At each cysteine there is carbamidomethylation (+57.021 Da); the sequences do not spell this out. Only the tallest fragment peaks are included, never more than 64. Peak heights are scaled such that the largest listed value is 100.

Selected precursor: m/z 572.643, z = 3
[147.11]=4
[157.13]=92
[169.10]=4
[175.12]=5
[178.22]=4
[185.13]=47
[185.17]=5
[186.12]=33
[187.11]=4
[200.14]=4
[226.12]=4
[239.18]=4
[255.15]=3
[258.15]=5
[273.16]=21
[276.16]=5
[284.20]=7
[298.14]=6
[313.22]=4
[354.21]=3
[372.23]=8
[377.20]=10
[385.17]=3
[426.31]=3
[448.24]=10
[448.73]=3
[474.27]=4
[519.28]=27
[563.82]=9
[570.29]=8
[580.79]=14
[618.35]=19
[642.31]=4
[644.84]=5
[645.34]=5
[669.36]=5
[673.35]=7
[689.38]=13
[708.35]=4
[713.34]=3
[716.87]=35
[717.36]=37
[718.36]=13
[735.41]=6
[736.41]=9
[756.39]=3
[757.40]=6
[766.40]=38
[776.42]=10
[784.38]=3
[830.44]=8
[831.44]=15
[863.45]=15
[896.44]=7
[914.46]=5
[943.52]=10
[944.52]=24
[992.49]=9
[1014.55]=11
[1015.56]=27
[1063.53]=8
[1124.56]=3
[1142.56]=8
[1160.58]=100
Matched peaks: 147.11 = y1 | 157.13 = a2 | 169.10 = PA internal | 185.13 = b2 | 186.12 = GK internal | 187.11 = VS internal | 255.15 = SGK-18 internal | 258.15 = y2-18 | 273.16 = SGK internal | 276.16 = y2 | 284.20 = b3 | 298.14 = PAE internal | 354.21 = GKPA internal | 372.23 = VSGK internal | 377.20 = y3 | 385.17 = PAES internal | 448.24 = y4 | 519.28 = y5 | 580.79 = y12^2+ | 618.35 = y6 | 644.84 = y13^2+ | 645.34 = y13^2+ isotope | 673.35 = y14^2+ | 689.38 = y7 | 708.35 = y15-17^2+ | 716.87 = y15^2+ | 717.36 = y15^2+ isotope | 757.40 = y16-18^2+ | 766.40 = y16^2+ | 776.42 = y8 | 863.45 = y9 | 992.49 = y10 | 1063.53 = y11 | 1142.56 = y12-18 | 1160.58 = y12
ID: ALVSGKPAESSAVAATEK (prob. 99%)
Matched intensity: 74%
Organism: Homo sapiens
Precursor neutral mass: 1714.907 Da
Residues the ladder does not order: A1-L2
Another precursor seems to contribute: KALLNEEVAR, charge 2, m/z 571.83; its peaks: 175.12 = y1 | 200.14 = b2 | 313.22 = b3 | 426.31 = b4 | 474.27 = y4 | 830.44 = y7 | 943.52 = y8

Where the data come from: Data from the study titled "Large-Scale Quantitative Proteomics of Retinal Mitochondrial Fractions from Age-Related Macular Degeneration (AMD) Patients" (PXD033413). Sample source (organism): Homo sapiens. Recorded for this sample: material: retinal pigment epithelium, organelle-enriched fraction; clinical group: early AMD (Minnesota Grading System stage 2). Digest: trypsin. The measurements were made on Orbitrap Fusion Lumos.